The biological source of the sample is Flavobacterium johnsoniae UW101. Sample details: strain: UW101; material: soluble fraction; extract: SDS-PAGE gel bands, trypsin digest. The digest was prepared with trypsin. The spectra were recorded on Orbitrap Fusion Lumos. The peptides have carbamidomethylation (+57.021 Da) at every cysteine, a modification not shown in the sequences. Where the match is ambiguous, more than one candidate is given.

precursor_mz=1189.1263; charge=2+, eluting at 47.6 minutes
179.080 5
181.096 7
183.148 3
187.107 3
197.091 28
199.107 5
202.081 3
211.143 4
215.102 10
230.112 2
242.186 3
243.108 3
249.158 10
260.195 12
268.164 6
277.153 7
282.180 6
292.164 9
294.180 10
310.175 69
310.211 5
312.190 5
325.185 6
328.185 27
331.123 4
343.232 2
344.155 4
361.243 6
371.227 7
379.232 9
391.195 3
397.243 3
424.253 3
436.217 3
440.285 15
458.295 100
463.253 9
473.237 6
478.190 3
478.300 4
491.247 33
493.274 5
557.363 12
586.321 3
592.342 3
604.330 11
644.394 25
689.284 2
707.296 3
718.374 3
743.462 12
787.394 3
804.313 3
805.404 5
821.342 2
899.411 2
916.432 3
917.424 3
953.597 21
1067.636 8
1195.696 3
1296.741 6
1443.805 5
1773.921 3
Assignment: (+42.01)-ATLYINSEFTQNPIVSVPTLK
Confidence: 85%
Formula: C109H173N25O34
Precursor mass error: -8.3 ppm
Matched intensity: 89%
Protein match: Uncharacterized protein (Fjoh_1443, A5FJZ0)
Location: 53-73
Stretches of unproven order: A1-T2, P13-I14, L20-K21
Interpreted peaks:
* 181.096 = internal-PT-H2O
* 183.148 = internal-PI-CO
* 187.107 = a2
* 197.091 = b2-H2O
* 199.107 = internal-PT
* 202.081 = internal-NS
* 211.143 = internal-PI
* 215.102 = b2
* 230.112 = internal-TQ
* 242.186 = y2-H2O
* 243.108 = internal-QN
* 249.158 = internal-LY-CO
* 260.195 = y2
* 277.153 = internal-LY
* 294.180 = internal-PTL-H2O
* 310.175 = b3-H2O
* 310.211 = internal-PIV
* 312.190 = internal-PTL
* 325.185 = internal-NPI
* 328.185 = b3
* 331.123 = internal-NSE
* 343.232 = y3-H2O
* 344.155 = internal-TQN
* 361.243 = y3
* 391.195 = internal-YIN
* 397.243 = internal-PIVS
* 424.253 = internal-NPIV
* 440.285 = y4-H2O
* 458.295 = y4
* 463.253 = a4
* 473.237 = b4-H2O
* 478.190 = internal-NSEF
* 491.247 = b4
* 557.363 = y5
* 586.321 = b5-H2O
* 604.330 = b5
* 644.394 = y6
* 718.374 = b6
* 743.462 = y7
* 787.394 = b7-H2O
* 805.404 = b7
* 916.432 = b8-H2O
* 917.424 = b8-NH3
* 953.597 = y9
* 1067.636 = y10
* 1195.696 = y11
* 1296.741 = y12
* 1443.805 = y13
* 1773.921 = y16